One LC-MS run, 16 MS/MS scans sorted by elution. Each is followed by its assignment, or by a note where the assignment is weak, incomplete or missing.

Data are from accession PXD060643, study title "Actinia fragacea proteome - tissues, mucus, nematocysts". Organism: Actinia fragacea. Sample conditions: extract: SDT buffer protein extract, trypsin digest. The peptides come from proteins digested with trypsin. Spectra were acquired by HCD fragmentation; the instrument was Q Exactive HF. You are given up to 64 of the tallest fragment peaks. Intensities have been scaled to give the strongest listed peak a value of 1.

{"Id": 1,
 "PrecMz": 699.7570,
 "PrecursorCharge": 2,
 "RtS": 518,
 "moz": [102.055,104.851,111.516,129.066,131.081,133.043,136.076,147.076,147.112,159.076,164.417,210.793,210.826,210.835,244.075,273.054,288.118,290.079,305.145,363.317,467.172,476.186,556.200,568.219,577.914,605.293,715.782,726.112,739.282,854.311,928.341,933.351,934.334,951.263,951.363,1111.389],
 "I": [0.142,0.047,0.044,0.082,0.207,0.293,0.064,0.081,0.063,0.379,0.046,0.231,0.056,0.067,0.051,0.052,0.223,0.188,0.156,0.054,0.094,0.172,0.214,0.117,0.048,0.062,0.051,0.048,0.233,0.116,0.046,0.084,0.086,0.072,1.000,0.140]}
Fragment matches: 147.112 y(1) +K | 467.172 y(3) +C[Carbamidomethyl]C[Carbamidomethyl] | 568.219 y(4) +T | 739.282 y(6) +GN | 854.311 y(7) +D | 951.363 y(8) +P | 476.186 y(8)^2 | 1111.389 y(9) +C[Carbamidomethyl] | 556.200 y(9)^2 | 159.076 b(2) +SA | 288.118 b(3) +E | 933.351 y(8)-H2O | 934.334 y(8)-NH3 | 131.081 a(2) | 290.079 int. EC[Carbamidomethyl] | 102.055 imm(E) | 133.043 imm(C(cam))
ID: SAEC[Carbamidomethyl]PDGNTC[Carbamidomethyl]C[Carbamidomethyl]K
Confidence: 99%

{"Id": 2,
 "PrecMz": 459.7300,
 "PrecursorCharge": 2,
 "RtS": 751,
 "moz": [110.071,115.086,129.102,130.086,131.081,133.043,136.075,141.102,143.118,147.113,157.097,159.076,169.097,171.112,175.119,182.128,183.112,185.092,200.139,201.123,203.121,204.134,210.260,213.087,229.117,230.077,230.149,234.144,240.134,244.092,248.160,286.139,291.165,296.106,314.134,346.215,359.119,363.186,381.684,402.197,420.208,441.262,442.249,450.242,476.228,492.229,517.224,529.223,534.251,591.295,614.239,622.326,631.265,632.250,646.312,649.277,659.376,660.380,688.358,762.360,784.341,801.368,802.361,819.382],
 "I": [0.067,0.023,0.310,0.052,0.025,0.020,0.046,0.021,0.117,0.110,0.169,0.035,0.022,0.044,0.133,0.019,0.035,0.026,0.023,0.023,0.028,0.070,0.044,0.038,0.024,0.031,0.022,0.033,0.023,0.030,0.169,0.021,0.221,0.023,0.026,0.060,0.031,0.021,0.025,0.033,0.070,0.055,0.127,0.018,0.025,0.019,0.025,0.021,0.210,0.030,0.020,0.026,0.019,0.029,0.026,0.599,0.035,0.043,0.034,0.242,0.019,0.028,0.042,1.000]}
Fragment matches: 147.113 y(1) +K | 204.134 y(2) +G | 291.165 y(3) +S | 420.208 y(4) +E | 534.251 y(5) +N | 649.277 y(6) +D | 762.360 y(7) +I | 381.684 y(7)^2 | 819.382 y(8) +G | 157.097 b(2) +VG | 130.086 y(1)-NH3 | 402.197 y(4)-H2O | 517.224 y(5)-NH3 | 631.265 y(6)-H2O | 632.250 y(6)-NH3 | 801.368 y(8)-H2O | 802.361 y(8)-NH3 | 129.102 a(2) | 143.118 int. GI-CO | 171.112 int. GI | 201.123 int. ID-CO | 229.117 int. ID | 230.077 int. DN | 244.092 int. NE | 286.139 int. GID | 359.119 int. DNE
ID: VGIDNESGK
Confidence: 99%

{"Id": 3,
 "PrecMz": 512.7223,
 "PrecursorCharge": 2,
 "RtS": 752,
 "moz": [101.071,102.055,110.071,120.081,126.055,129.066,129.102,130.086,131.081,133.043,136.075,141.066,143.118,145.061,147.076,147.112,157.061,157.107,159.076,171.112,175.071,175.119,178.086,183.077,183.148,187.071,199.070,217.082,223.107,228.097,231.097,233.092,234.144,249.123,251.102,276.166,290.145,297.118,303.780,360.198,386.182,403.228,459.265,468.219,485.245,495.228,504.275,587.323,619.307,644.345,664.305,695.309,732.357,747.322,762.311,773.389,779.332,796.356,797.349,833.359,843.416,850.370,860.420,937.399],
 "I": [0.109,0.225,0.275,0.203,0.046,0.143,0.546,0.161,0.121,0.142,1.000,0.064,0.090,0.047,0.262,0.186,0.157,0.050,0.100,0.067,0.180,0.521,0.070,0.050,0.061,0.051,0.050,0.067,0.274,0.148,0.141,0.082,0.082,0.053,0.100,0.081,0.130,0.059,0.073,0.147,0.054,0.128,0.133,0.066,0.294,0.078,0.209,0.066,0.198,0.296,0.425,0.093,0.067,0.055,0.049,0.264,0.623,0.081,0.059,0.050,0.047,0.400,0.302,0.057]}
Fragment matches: 175.119 y(1) +R | 290.145 y(2) +D | 403.228 y(3) +L | 504.275 y(4) +T | 664.305 y(5) +C[Carbamidomethyl] | 779.332 y(6) +D | 850.370 y(7) +A | 937.399 y(8) +S | 175.071 b(2) +SS | 157.107 y(1)-H2O | 762.311 y(6)-NH3 | 157.061 b(2)-H2O | 228.097 b(3)-H2O | 147.076 a(2) | 133.043 imm(C(cam))
ID: SSADC[Carbamidomethyl]TLDR
Confidence: 99%

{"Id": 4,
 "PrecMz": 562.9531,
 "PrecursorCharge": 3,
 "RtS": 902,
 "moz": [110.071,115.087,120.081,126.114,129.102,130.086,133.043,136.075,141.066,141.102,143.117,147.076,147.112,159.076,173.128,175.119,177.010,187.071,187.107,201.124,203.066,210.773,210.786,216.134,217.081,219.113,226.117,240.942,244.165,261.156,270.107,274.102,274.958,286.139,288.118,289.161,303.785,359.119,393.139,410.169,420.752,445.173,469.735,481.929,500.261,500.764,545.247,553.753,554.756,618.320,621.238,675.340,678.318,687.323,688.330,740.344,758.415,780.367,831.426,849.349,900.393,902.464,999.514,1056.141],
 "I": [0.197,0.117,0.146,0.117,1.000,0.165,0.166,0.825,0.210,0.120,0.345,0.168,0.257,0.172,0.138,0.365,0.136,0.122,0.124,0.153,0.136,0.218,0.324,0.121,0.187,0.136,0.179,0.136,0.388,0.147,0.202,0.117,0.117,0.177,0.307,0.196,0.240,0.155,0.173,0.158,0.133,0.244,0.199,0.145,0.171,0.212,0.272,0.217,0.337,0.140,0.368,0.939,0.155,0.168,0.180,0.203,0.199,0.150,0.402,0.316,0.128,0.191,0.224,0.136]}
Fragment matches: 175.119 y(1) +R | 618.320 y(5) | 675.340 y(6) +G | 831.426 y(8) +GV | 902.464 y(9) +A | 999.514 y(10) +P | 500.261 y(10)^2 | 216.134 b(2) +SK | 687.323 b(6) | 500.764 y(10)^2 M+1 | 688.330 b(6) M+1
ID: SKNEDLPAGVGEEGKR with an M+1 precursor
Confidence: 90%

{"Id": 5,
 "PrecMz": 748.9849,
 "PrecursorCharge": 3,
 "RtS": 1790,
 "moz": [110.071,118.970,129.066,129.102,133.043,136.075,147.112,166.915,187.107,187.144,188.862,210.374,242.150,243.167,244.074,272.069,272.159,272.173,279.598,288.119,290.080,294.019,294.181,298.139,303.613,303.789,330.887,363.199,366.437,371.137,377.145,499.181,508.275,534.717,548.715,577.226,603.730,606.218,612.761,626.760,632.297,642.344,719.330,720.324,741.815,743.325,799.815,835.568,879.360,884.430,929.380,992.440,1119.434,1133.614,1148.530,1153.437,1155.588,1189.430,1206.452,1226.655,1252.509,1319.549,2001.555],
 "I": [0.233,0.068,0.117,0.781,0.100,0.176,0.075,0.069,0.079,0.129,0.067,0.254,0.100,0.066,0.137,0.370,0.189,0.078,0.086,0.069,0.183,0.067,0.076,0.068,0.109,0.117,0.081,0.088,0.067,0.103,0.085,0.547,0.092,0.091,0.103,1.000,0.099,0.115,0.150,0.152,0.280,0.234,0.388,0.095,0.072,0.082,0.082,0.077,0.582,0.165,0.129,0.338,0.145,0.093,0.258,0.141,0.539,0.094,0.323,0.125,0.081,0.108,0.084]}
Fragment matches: 363.199 y(3) +STR | 632.297 y(6) +GPD | 719.330 y(7) +S | 879.360 y(8) +C[Carbamidomethyl] | 992.440 y(9) +I | 1148.530 y(11) +GV | 606.218 b(5) | 303.613 b(5)^2 | 377.145 b(6)^2 +F | 499.181 b(8)^2 +ED | 548.715 b(9)^2 +V | 1153.437 b(10) +G | 577.226 b(10)^2 | 1252.509 b(11) +V | 626.760 b(11)^2 | 110.071 imm(H) | 133.043 imm(C(cam))
ID: HNC[Carbamidomethyl]GHFEDVGVIC[Carbamidomethyl]SGPDSTR with an M+1 precursor
Confidence: 90%

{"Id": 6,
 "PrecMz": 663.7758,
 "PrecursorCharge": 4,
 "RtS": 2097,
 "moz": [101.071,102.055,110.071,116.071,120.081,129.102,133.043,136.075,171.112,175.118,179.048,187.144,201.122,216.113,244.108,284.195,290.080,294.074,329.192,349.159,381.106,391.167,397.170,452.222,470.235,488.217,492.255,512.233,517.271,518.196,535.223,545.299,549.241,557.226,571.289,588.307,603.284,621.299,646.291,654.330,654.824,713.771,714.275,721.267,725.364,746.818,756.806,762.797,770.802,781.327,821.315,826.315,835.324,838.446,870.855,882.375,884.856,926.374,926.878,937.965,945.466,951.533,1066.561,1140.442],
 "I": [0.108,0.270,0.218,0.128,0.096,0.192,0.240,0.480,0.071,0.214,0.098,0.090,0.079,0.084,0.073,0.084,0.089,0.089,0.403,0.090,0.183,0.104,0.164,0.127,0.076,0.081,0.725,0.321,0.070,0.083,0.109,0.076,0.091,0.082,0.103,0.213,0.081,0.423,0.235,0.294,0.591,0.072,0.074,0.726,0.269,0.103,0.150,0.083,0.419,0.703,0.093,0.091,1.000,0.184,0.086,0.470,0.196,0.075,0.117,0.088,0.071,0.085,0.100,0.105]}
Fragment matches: 175.118 y(1) +R | 329.192 y(3) +GP | 492.255 y(4) +Y | 621.299 y(5) +E | 781.327 y(6) +C[Carbamidomethyl] | 391.167 y(6)^2 | 882.375 y(7) +T | 244.108 b(2) +GW | 826.315 b(21)^3 | 603.284 y(5)-H2O | 746.818 y(13)-H2O^2 | 216.113 a(2) | 101.071 imm(Q) | 102.055 imm(E) | 110.071 imm(H) | 133.043 imm(C(cam)) | 136.075 imm(Y)
ID: GWGQHDC[Carbamidomethyl]YHGEDVEVTC[Carbamidomethyl]EYGPR with an M+1 precursor
Confidence: 90%

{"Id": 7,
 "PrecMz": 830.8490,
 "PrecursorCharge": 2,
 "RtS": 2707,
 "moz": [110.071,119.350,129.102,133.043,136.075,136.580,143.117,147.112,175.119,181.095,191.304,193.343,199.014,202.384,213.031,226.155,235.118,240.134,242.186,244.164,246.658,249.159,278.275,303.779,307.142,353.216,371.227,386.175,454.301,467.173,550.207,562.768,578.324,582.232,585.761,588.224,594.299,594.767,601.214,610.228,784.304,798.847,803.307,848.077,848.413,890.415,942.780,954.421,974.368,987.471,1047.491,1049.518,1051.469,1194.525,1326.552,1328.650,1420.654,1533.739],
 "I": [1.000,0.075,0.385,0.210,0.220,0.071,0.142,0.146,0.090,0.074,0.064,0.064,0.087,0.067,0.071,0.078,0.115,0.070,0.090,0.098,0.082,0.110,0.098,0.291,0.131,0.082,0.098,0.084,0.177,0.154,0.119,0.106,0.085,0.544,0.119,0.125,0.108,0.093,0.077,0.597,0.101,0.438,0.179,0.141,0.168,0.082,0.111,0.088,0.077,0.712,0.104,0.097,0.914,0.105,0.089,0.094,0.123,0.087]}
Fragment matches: 147.112 y(1) +K | 307.142 y(2) +C[Carbamidomethyl] | 467.173 y(3) +C[Carbamidomethyl] | 784.304 y(6) +GLM[Oxidation] | 954.421 y(8) +GL | 1051.469 y(9) +P | 594.767 y(10)^2 +H | 610.228 b(5) | 1047.491 b(10) | 1194.525 b(11) +M[Oxidation] | 129.102 y(1)-H2O | 550.207 y(4)-CH4SO | 890.415 y(8)-CH4SO | 987.471 y(9)-CH4SO | 562.768 y(10)-CH4SO^2 | 213.031 b(2)-H2O | 582.232 a(5) | 798.847 parent-CH4SO^2 | 110.071 imm(H) | 133.043 imm(C(cam))
ID: C[Pyro-carbamidomethyl]SELHPGLGLM[Oxidation]C[Carbamidomethyl]C[Carbamidomethyl]K
Confidence: 70%

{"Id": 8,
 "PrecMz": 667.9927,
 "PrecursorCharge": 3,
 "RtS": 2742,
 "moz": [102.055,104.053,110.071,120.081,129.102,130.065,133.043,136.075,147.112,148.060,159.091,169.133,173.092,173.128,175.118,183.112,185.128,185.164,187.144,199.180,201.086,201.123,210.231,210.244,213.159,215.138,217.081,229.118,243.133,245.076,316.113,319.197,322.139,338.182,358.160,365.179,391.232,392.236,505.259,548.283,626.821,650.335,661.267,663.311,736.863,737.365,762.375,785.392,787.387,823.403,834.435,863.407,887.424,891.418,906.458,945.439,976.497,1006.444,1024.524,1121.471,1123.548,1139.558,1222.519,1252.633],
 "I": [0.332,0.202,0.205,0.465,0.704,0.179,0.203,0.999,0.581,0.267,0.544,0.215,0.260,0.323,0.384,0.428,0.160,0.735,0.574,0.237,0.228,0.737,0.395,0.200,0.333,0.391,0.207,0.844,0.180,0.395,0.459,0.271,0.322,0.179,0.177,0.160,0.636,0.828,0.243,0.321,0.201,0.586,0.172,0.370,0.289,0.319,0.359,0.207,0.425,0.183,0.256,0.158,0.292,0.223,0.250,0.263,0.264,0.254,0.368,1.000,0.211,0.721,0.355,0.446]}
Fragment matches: 147.112 y(1) +K | 319.197 y(3) +TA | 505.259 y(5) +GE | 1024.524 y(9) | 1139.558 y(10) +D | 1252.633 y(11) +I | 626.821 y(11)^2 | 736.863 y(13)^2 +GY | 787.387 y(14)^2 +T | 887.424 y(16)^2 +EA | 229.118 b(2) +LN[Deamidated] | 358.160 b(3) +E | 863.407 b(8) | 129.102 y(1)-H2O | 201.123 a(2) | 316.113 int. N[Deamidated]EA | 322.139 int. TGY | 102.055 imm(E) | 136.075 imm(Y) | 737.365 y(13)^2 M+1
ID: LN[Deamidated]EATGYIDYDKLGETAK
Confidence: 98%

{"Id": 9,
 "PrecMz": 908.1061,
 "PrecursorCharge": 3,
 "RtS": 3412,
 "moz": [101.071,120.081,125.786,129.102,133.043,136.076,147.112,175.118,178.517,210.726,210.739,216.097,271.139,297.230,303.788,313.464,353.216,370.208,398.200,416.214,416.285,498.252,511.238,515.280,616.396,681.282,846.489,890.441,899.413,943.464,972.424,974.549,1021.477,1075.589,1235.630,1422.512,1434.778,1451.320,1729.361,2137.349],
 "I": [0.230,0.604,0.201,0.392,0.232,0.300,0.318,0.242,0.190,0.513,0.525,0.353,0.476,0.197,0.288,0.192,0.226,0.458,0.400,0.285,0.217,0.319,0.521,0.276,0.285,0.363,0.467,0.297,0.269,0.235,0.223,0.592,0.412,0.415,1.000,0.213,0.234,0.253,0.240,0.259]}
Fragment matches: 147.112 y(1) +K | 416.285 y(4) +GIV | 616.396 y(6) +SL | 846.489 y(8) +TE | 974.549 y(10) +GA | 1075.589 y(11) +T | 1235.630 y(12) +C[Carbamidomethyl] | 216.097 b(2) +QS | 416.214 b(4) +TV | 515.280 b(5) +V | 129.102 y(1)-H2O | 398.200 b(4)-H2O | 498.252 b(5)-NH3 | 101.071 a(1) | 133.043 imm(C(cam))
ID: QSTVVC[Carbamidomethyl]PAEN[Deamidated]GQTIC[Carbamidomethyl]TGATESLGIVK with an M+1 precursor
Confidence: 85%
Other candidates: QSTVVC[Carbamidomethyl]PAENGQ[Deamidated]TIC[Carbamidomethyl]TGATESLGIVK with an M+1 precursor, 5%

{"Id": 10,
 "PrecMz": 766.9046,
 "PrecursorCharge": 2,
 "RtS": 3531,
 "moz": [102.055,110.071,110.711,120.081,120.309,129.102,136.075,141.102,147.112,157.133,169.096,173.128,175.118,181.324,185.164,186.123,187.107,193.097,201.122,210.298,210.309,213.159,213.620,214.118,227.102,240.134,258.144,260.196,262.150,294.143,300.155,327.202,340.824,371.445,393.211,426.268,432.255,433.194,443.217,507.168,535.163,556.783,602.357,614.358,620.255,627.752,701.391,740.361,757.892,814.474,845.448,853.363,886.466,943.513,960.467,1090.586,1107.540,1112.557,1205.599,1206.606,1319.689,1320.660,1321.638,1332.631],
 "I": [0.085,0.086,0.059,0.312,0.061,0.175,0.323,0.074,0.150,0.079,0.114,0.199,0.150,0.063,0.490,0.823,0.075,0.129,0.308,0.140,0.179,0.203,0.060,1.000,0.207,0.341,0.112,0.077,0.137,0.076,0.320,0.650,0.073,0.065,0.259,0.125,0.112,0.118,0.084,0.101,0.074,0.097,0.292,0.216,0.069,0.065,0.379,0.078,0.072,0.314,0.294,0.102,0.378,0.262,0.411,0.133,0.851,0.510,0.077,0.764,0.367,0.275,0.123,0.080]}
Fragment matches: 175.118 y(1) +R | 262.150 y(2) +S | 432.255 y(4) +GI | 602.357 y(6) +GI | 845.448 y(8) +QN[Deamidated] | 960.467 y(9) +D | 1107.540 y(10) +F | 1206.606 y(11) +V | 1319.689 y(12) +I | 214.118 b(2) +NV | 327.202 b(3) +I | 426.268 b(4) +V | 186.123 a(2) | 757.892 parent-H2O^2 | 173.128 int. IS-CO | 185.164 int. VI-CO | 201.122 int. IS | 213.159 int. VI | 240.134 int. GIS-H2O | 258.144 int. GIS | 120.081 imm(F)
ID: NVIVFDQN[Deamidated]GIGISR
Confidence: 90%
Other candidates: NVIVFDQ[Deamidated]NGIGISR, 5%
The peaks do not settle the modification site.

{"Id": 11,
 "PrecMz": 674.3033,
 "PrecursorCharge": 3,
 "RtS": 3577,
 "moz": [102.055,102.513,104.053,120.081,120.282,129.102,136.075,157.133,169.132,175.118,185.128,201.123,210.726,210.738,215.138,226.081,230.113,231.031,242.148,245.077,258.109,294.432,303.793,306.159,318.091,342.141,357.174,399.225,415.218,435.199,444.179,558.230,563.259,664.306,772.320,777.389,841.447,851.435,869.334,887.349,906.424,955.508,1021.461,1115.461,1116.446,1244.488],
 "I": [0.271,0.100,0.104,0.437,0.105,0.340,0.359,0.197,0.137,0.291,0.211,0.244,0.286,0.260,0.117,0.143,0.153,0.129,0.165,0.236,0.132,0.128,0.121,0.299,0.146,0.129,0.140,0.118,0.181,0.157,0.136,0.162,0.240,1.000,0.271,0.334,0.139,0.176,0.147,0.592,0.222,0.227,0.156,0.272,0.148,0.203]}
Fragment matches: 175.118 y(1) +R | 306.159 y(2) +M | 435.199 y(3) +E | 563.259 y(4) +Q | 664.306 y(5) +T | 777.389 y(6) +I | 906.424 y(7) +E | 1021.461 y(8) +D | 772.320 b(7) | 887.349 b(8) +D | 444.179 b(8)^2 | 1115.461 b(10) +LD | 558.230 b(10)^2 | 1244.488 b(11) +E | 869.334 b(8)-H2O | 215.138 int. IT | 230.113 int. TQ | 245.077 int. DE | 258.109 int. QE | 102.055 imm(E) | 104.053 imm(M) | 120.081 imm(F)
ID: FGDHSDIDLDEITQEMR
Confidence: 99%

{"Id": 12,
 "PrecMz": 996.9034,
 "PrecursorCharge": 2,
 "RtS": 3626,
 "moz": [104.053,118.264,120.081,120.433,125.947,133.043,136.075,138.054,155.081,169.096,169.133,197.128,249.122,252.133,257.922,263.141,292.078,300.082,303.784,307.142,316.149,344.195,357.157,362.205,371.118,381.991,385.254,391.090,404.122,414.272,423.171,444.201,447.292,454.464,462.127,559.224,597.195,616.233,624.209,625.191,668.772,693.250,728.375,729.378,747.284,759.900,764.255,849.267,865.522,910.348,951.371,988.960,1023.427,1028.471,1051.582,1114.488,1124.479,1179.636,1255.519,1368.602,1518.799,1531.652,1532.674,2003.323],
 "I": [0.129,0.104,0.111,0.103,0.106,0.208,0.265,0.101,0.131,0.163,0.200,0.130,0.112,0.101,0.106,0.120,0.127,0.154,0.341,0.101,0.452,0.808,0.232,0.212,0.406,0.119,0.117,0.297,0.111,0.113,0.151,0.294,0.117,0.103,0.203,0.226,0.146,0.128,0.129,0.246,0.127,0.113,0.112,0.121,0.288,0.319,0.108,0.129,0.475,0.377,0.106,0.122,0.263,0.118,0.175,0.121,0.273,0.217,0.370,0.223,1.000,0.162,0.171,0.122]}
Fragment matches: 307.142 y(2) +C[Carbamidomethyl]K | 444.201 y(3) +H | 559.224 y(4) +D | 747.284 y(6) +GM | 910.348 y(7) +Y | 1023.427 y(8) +L | 1124.479 y(9) +T | 1255.519 y(10) +M | 1368.602 y(11) +L | 1531.652 y(12) +Y | 391.090 b(3) +DDC[Carbamidomethyl] | 462.127 b(4) +A | 625.191 b(5) +Y | 597.195 a(5) | 104.053 imm(M) | 133.043 imm(C(cam)) | 136.075 imm(Y)
ID: DDC[Carbamidomethyl]AYLMTLYGMDHC[Carbamidomethyl]K
Confidence: 75%

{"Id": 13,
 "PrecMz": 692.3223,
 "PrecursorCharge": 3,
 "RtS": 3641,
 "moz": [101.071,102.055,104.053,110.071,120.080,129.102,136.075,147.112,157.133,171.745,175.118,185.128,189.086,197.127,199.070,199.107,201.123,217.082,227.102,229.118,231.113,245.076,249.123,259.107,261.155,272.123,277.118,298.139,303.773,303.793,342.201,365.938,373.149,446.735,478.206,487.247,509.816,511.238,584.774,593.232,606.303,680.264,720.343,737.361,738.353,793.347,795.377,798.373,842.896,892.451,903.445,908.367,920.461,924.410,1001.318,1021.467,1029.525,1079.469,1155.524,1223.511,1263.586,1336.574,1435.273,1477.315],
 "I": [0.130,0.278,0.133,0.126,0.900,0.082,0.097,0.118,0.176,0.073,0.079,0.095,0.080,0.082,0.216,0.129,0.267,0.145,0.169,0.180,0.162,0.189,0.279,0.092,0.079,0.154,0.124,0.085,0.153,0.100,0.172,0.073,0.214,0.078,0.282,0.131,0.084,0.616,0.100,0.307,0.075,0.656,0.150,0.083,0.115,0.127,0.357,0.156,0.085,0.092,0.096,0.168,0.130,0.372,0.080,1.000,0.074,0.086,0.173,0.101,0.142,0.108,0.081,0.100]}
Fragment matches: 147.112 y(1) +K | 261.155 y(3) +GG | 478.206 y(5) +GC[Carbamidomethyl] | 593.232 y(6) +D | 680.264 y(7) +S | 793.347 y(8) +L | 908.367 y(9) +D | 1223.511 y(12) +SVE | 277.118 b(2) +EF | 738.353 b(6) | 129.102 y(1)-H2O | 259.107 b(2)-H2O | 373.149 b(3)-H2O | 720.343 b(6)-H2O | 920.461 b(8)-H2O | 1263.586 b(11)-H2O | 102.055 a(1) | 249.123 a(2) | 110.071 imm(H) | 120.080 imm(F)
ID: EFNPLHLSVEDLSDGC[Carbamidomethyl]GGK with an M+1 precursor
Confidence: 99%

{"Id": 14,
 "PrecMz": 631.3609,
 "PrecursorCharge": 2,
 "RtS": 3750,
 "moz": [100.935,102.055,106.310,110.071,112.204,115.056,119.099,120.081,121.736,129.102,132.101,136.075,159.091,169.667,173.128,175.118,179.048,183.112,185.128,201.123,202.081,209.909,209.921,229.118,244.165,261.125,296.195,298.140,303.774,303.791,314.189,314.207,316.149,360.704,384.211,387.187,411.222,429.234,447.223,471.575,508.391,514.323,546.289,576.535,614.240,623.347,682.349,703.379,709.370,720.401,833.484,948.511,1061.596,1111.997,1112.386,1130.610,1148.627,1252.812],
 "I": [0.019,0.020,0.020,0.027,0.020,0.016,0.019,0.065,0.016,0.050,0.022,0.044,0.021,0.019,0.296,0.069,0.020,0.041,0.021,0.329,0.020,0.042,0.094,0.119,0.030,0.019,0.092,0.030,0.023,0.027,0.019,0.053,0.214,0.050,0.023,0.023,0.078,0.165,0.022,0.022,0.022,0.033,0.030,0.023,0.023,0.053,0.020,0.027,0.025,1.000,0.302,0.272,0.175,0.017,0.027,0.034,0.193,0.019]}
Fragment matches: 175.118 y(1) +R | 623.347 y(5) | 720.401 y(6) +P | 360.704 y(6)^2 | 833.484 y(7) +L | 948.511 y(8) +D | 1061.596 y(9) +L | 1148.627 y(10) +S | 201.123 b(2) +IS | 314.207 b(3) +L | 429.234 b(4) +D | 703.379 y(6)-NH3 | 1130.610 y(10)-H2O | 183.112 b(2)-H2O | 296.195 b(3)-H2O | 411.222 b(4)-H2O | 173.128 a(2) | 229.118 int. LD | 261.125 int. PY | 298.140 int. SLD-H2O | 316.149 int. SLD | 447.223 int. PYSV | 546.289 int. PYSVV | 136.075 imm(Y)
ID: ISLDLPYSVVR
Confidence: 99%

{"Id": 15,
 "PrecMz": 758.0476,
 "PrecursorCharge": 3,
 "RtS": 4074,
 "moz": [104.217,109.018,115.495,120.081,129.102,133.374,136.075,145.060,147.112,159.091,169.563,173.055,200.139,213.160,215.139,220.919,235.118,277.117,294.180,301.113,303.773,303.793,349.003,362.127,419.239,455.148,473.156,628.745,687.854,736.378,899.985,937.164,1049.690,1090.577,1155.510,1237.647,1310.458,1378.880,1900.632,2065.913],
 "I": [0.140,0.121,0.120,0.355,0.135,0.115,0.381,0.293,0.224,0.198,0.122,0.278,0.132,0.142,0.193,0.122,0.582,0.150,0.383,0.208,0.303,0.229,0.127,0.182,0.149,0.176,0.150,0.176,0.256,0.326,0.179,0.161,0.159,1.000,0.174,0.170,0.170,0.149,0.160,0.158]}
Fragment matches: 147.112 y(1) +K | 294.180 y(2) +F | 1090.577 y(10) | 1237.647 y(11) +F | 687.854 y(12)^2 +H | 736.378 y(13)^2 +P | 899.985 y(16)^2 +IIT | 173.055 b(2) +DG | 473.156 b(5) +N[Deamidated]GQ | 129.102 y(1)-H2O | 455.148 b(5)-H2O | 145.060 a(2) | 215.139 int. IT | 235.118 int. PH | 301.113 int. N[Deamidated]GQ | 120.081 imm(F)
ID: DGN[Deamidated]GQIITPHFPSPTTVVDFK with an M+1 precursor
Confidence: 85%

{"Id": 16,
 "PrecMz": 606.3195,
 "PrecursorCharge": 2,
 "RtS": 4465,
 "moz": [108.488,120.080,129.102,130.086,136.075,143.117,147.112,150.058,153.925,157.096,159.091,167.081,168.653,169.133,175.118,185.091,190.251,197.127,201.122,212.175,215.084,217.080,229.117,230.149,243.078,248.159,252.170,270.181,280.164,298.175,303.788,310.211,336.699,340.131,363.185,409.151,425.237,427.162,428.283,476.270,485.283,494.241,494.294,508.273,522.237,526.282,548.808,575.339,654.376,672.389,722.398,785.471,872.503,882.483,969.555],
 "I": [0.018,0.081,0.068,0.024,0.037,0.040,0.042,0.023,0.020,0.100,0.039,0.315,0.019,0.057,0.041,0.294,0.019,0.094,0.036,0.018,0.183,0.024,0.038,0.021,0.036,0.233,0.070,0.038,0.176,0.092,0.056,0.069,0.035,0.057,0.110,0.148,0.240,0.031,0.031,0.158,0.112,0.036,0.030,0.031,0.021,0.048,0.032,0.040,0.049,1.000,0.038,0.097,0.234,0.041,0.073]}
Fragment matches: 147.112 y(1) +K | 248.159 y(2) +T | 363.185 y(3) +D | 476.270 y(4) +I | 575.339 y(5) +V | 672.389 y(6) +P | 336.699 y(6)^2 | 785.471 y(7) +L | 872.503 y(8) +S | 969.555 y(9) +P | 485.283 y(9)^2 | 243.078 b(2) +C[Pyro-carbamidomethyl]V | 340.131 b(3) +P | 427.162 b(4) +S | 129.102 y(1)-H2O | 130.086 y(1)-NH3 | 230.149 y(2)-H2O | 654.376 y(6)-H2O | 409.151 b(4)-H2O | 522.237 b(5)-H2O | 215.084 a(2) | 157.096 int. PS-CO | 167.081 int. PS-H2O | 169.133 int. VP-CO | 185.091 int. PS | 197.127 int. VP | 201.122 int. SL | 217.080 int. DT | 229.117 int. ID | 280.164 int. PSL-H2O | 298.175 int. PSL | 310.211 int. LPV | 425.237 int. PVID | 494.294 int. PSLPV | 526.282 int. PVIDT
ID: C[Pyro-carbamidomethyl]VPSLPVIDTK
Confidence: 75%